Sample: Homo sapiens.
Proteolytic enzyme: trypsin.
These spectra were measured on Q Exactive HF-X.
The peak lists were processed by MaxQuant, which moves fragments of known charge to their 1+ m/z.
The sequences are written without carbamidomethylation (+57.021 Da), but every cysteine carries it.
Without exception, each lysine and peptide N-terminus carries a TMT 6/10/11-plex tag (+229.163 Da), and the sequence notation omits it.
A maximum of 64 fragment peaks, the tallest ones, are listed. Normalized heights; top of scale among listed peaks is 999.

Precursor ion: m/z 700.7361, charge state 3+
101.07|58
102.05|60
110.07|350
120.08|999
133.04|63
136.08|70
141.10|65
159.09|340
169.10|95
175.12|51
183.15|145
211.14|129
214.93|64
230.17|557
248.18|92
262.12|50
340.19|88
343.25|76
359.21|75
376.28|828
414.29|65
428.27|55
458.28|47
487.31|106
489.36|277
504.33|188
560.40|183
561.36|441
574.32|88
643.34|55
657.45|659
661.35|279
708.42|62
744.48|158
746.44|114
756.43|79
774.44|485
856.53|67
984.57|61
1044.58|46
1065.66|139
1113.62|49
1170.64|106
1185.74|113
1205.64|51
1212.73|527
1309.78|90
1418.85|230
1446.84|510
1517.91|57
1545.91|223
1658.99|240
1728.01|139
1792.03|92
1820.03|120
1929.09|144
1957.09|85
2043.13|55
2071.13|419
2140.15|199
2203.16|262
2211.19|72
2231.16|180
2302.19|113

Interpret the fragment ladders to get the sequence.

Precursor (3+) at m/z 700.7361: neutral mass 2099.186 Da.

y ladder as read from the C-terminus, with water plus a proton (19.018) as the base:
y1 376.28: +357.26 = K(+229.16)
y2 489.36: +113.08 = L/I
y3 560.40: +71.04 = A
y4 657.45: +97.05 = P
y5 744.48: +87.03 = S
From the last y ion to the whole peptide (MH+): 1355.71 = a gap of unknown composition

With a proton (1.007) as the starting point, the b ladder from the N-terminus reads:
b1 343.25: +342.24 = L/I with the terminal +229.16
b2 414.29: +71.04 = A
b3 574.32: +160.03 = C(+57.02)
b4 661.35: +87.03 = S
b5 774.44: +113.09 = L/I
b7 984.57: +210.13 = a gap consistent with L/I + P
b8 1113.62: +129.05 = E
b9 1170.64: +57.02 = G

b 1170.64 plus y 744.48 differs from the neutral mass plus two protons by 186.08 = W

Together the steps give LACSL[gap 210.13]EGWSPALK, with each open stretch written as its mass. L = Leu or Ile.

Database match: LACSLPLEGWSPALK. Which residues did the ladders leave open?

The gap of 210.13 is PL, calculated 210.137.
The peptide's calculated mass is 2099.185 Da.

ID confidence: secure
Explained peaks: 376.28 = y1 +K; 489.36 = y2 +L; 560.40 = y3 +A; 657.45 = y4 +P; 744.48 = y5 +S; 343.25 = b1 +L; 414.29 = b2 +A; 574.32 = b3 +C; 661.35 = b4 +S; 774.44 = b5 +L; 984.57 = b7 +PL; 1113.62 = b8 +E; 1170.64 = b9 +G; 643.34 = b4-H2O; 756.43 = b5-H2O; 746.44 = a5; 340.19 = internal PLE; 102.05 = immonium E; 133.04 = immonium C(cam); 159.09 = immonium W; 230.17 = tag ion